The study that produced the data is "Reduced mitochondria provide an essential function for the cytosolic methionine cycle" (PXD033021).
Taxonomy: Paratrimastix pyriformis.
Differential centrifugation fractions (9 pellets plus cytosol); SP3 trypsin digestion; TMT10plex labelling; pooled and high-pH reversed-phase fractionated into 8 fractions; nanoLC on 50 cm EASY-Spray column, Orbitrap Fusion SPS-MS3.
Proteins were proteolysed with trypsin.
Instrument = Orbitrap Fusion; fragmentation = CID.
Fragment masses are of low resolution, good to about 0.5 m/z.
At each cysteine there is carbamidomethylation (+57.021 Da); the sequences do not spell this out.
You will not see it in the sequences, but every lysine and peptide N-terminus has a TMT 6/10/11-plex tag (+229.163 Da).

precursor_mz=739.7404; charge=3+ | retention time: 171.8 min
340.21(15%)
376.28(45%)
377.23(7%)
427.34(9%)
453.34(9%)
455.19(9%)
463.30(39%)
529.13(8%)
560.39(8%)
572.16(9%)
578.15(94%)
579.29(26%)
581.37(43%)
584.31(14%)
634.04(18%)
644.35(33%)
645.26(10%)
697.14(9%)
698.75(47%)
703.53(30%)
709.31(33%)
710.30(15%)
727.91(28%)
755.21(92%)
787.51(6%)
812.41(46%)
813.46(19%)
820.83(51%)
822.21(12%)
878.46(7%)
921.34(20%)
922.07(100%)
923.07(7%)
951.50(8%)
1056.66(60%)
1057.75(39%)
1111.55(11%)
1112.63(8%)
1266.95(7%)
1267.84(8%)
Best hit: WDIPAPFPIELMDSK
ID confidence: very strong
Alternatives: n/a
Bond coverage: 10 of 14 | Protein's organism: Paratrimastix pyriformis | Observed mass: 2216.199 Da
Explained peaks:
ion	m/z
y3	578.15
b11(2+)	755.21
b7	1056.66
b12(2+)	820.83
b10(2+)	698.75
b5	812.41
y1	376.28
y8(2+)	581.37
y2	463.30
b7 13C	1057.75
y4	709.31
b3	644.35
y10(2+)	703.53
y3 13C	579.29
b14(2+)	921.34
b5 13C	813.46
b9(2+)	634.04
y4 13C	710.30
b3 13C	645.26
b6(2+)	455.19
y3-H2O	560.39
b7(2+)	529.13
y6	951.50
y1 13C	377.23
y12(2+)	787.51